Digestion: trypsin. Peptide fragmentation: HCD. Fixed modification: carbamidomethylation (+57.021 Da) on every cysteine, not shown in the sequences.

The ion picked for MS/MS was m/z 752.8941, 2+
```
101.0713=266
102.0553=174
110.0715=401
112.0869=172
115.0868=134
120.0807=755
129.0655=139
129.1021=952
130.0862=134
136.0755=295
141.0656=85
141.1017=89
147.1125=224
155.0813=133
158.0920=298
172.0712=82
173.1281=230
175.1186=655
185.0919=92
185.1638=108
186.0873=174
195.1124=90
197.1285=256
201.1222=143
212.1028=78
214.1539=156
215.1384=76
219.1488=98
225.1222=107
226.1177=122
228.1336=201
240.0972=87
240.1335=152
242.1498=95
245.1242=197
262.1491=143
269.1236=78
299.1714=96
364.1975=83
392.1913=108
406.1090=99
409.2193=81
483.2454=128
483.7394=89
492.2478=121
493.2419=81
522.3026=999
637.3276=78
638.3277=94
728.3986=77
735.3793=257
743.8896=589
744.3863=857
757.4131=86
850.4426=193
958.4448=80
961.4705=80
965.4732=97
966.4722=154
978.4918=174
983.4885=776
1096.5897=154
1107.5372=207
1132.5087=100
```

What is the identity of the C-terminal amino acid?
Arginine [R].

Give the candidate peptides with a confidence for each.
* QLREQVNDLFSR, probability 0.99

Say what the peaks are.
101.0713 a(1), 102.0553 imm E, 112.0869 imm R-NH3, 120.0807 imm F, 158.0920 y(1)-NH3, 175.1186 y(1), 214.1539 a(2), 225.1222 b(2)-NH3, 228.1336 internal QV, 242.1498 b(2), 245.1242 y(2)-NH3, 262.1491 y(2), 392.1913 y(3)-NH3, 409.2193 y(3), 483.2454 b(8)-H2O++, 483.7394 b(8)-NH3++, 492.2478 b(8)++, 522.3026 y(4), 637.3276 y(5), 638.3277 b(5)-NH3, 743.8896 prec-H2O++, 744.3863 prec-NH3++, 850.4426 y(7), 961.4705 y(8)-NH3, 965.4732 b(8)-H2O, 966.4722 b(8)-NH3, 978.4918 y(8), 983.4885 b(8), 1107.5372 y(9)

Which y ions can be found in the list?
y1, y2, y3, y4, y5, y7, y8 and y9.